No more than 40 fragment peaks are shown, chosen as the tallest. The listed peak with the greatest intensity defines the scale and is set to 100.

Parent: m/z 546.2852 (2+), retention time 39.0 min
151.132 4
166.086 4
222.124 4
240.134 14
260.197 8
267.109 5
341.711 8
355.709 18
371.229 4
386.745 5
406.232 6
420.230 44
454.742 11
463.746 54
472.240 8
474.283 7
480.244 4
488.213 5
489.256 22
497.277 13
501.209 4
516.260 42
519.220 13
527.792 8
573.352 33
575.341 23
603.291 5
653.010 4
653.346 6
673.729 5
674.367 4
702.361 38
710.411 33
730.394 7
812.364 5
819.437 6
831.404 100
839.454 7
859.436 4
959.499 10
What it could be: {"GRFLVHESF": 0.99}
Mods: none
Chemical formula: C51H74N14O13
Mass error: -0.1 ppm
Intensity explained: 38%
Observed mass: 1090.556 Da
Stretches of unproven order: G1-L4
Fragment annotation: 166.086 (y1) | 355.709 (b6^2) | 420.230 (b7^2) | 454.742 (b8-18^2) | 463.746 (b8^2) | 474.283 (b4) | 501.209 (y4-18) | 519.220 (y4) | 573.352 (b5) | 710.411 (b6) | 839.454 (b7)
Likely co-fragmented peptide: RMLDSVEKL, 2+, precursor 545.80. Ions: 260.197 (y2) | 516.260 (b4) | 575.341 (y5) | 603.291 (b5) | 702.361 (b6) | 831.404 (b7) | 959.499 (b8)

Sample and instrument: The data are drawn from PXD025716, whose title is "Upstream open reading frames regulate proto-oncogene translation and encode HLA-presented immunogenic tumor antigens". The biological source of the sample is Homo sapiens. Experimental condition: material: CD34-enriched hematopoietic progenitor cells from mobilized blood; clinical group: benign (no hematological malignancy); extract: HLA class I peptides (W6/32 immunoaffinity); method: nano-LC-MS/MS, Orbitrap Fusion Lumos, CID, positive. These peptides were analyzed without prior protease digestion. Precursor fragmentation: CID.